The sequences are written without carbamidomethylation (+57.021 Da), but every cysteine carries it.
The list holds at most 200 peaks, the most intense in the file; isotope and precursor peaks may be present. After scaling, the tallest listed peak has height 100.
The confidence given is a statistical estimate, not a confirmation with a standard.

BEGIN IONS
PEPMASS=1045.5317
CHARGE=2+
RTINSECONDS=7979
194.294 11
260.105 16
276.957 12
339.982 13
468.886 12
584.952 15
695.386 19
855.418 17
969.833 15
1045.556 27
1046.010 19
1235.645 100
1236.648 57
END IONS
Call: MQIMTHLPGAISDMIYIR [weak, 60%] or none of these [weak, 40%]
Measured neutral mass: 2089.049 Da
Ion assignments: {"1235.645": "y11", "1236.648": "y11 iso1", "695.386": "y5", "855.418": "b7", "260.105": "b2"}

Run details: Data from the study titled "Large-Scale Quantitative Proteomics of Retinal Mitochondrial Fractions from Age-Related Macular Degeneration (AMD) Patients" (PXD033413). The sample derives from Homo sapiens. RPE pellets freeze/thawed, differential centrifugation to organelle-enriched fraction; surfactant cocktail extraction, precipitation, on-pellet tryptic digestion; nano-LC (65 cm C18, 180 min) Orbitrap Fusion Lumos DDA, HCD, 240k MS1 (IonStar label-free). Conditions of this sample: material: retinal pigment epithelium, organelle-enriched fraction; clinical group: early AMD (Minnesota Grading System stage 2). Digestion protease: trypsin. Note that the instrument was Orbitrap Fusion Lumos.